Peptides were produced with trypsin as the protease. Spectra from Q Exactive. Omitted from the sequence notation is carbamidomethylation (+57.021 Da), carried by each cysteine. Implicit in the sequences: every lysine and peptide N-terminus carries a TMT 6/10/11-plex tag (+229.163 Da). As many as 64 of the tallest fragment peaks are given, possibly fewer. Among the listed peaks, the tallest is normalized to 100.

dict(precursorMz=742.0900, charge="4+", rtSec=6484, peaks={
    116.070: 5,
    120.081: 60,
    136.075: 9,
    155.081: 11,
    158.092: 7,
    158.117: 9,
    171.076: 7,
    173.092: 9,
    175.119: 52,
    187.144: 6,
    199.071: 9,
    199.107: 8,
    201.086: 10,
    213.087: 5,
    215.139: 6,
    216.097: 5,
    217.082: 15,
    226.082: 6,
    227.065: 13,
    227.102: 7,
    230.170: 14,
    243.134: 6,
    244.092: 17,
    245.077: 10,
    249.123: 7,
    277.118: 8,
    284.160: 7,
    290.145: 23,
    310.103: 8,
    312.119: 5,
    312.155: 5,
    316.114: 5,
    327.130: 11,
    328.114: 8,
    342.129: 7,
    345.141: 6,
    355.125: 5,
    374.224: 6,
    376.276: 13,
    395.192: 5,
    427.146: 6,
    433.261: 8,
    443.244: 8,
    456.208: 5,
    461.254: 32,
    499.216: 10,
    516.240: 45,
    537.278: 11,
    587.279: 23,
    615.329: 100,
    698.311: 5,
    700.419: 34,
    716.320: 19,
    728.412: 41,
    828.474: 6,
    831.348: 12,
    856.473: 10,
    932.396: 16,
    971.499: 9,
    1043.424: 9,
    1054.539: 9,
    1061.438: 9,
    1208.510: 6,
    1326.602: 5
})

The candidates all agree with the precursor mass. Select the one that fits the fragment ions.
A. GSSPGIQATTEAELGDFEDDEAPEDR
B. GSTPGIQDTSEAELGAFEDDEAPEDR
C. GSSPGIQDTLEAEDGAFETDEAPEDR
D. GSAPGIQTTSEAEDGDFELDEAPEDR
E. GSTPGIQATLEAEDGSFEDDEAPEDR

Choice C, GSSPGIQDTLEAEDGAFETDEAPEDR.

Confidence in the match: 0.99
Ion assignments: 120.081 = Imm-F, 155.081 = int PG, 158.092 = y1-17, 173.092 = int EA-28, 175.119 = y1, 187.144 = int TL-28, 199.071 = int DT-18, 199.107 = int PE-28, 201.086 = int EA, 215.139 = int TL, 216.097 = int QD-28, 217.082 = int DT, 227.065 = int ED-18, 227.102 = int PE, 230.170 = tag ion, 243.134 = int LE, 244.092 = int QD, 245.077 = int ED, 249.123 = int FE-28, 277.118 = int FE, 290.145 = y2, 316.114 = int AED, 327.130 = int QDT-18, 342.129 = int PED, 345.141 = int QDT, 374.224 = b2, 433.261 = a3, 443.244 = b3-18, 461.254 = b3, 499.216 = y4-17, 516.240 = y4, 587.279 = y5, 615.329 = b5, 698.311 = y6-18, 700.419 = a6, 716.320 = y6, 728.412 = b6, 828.474 = a7, 831.348 = y7, 856.473 = b7, 932.396 = y8, 971.499 = b8, 1043.424 = y9-18, 1054.539 = b9-18, 1061.438 = y9, 1208.510 = y10